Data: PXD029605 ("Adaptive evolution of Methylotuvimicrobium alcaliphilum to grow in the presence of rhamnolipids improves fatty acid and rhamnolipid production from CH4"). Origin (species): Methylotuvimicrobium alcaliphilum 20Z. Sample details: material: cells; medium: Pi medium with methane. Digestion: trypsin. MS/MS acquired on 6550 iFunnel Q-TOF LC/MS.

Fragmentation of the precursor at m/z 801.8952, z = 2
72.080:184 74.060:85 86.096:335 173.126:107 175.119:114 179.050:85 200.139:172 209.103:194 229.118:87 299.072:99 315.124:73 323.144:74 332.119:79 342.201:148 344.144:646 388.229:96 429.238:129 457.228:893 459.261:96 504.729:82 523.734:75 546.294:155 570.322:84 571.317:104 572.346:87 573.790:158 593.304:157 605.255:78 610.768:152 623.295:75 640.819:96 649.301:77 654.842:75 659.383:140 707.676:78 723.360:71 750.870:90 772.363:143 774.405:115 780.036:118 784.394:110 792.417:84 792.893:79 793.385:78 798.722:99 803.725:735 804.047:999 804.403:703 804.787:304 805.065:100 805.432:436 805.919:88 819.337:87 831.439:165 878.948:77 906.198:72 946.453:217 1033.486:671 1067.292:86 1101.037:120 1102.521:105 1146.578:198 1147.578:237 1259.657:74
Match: IDDLLSDGDLSANVR
Probability correct: 0.99
Alternatives: n/a
Mass error: -8.6 ppm
Explained intensity: 43%
Bonds covered: 12 of 14
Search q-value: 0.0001
Protein match: Polysaccharide export outer membrane protein (MEALZ_1424, G4SXR8)
Residues: 220-234
Observed mass: 1601.776 Da
Assigned peaks: b4 (457.228), y10 (1033.486), b3 (344.144), imm(L/I) (86.096), y11 M+1 (1147.578), y9 (946.453), y11 (1146.578), imm(V) (72.080), y8 (831.439), y11++ (573.790), y5 (546.294), internal DLL (342.201), b7 (772.363), y6 (659.383), y7 (774.405), y1 (175.119), y3 (388.229), y4 (459.261), b2 (229.118), b5 (570.322), parent-H2O++ (792.893), parent-NH3++ (793.385), y12 (1259.657)